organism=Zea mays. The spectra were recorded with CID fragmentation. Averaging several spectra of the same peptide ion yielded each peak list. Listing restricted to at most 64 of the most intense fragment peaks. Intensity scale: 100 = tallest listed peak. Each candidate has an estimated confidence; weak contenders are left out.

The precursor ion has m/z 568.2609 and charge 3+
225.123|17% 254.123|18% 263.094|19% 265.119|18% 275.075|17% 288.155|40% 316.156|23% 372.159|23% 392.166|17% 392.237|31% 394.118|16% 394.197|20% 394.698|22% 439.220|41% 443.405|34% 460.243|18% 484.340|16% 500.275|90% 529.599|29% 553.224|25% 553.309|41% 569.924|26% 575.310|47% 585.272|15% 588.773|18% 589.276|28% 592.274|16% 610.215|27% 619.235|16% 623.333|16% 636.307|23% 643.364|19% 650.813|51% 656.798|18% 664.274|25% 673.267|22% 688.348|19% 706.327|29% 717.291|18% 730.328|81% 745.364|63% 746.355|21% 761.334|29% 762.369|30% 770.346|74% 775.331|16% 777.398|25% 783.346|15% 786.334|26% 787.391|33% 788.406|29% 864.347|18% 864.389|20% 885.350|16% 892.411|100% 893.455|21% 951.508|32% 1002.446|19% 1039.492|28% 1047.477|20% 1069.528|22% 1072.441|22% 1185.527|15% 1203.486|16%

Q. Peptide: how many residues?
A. It has 14 residues.

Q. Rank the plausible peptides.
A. YEAYHFFGGMPEVR
Match confidence: almost certain

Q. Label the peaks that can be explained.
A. 500.275 = y4, 316.156 = y5^2+, 688.348 = y6, 745.364 = y7, 892.411 = y8, 1039.492 = y9, 588.773 = y10^2+, 770.346 = y13^2+, 664.274 = b5, 1072.441 = b9, 1203.486 = b10, 761.334 = y13-H2O^2+, 265.119 = a2, 372.159 = internal AYH, 746.355 = y7 13C

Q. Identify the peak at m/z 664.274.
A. The peak at m/z 664.274 comes from b5, that is, the first 5 residues (YEAYH), charge 1+.

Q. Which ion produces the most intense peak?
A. mz=892.411; ion=y8; description=the last 8 residues (FGGMPEVR), charge 1+

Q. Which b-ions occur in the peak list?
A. b5, b9 and b10.

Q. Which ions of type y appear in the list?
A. y4, y5, y6, y7, y8, y9, y10 and y13.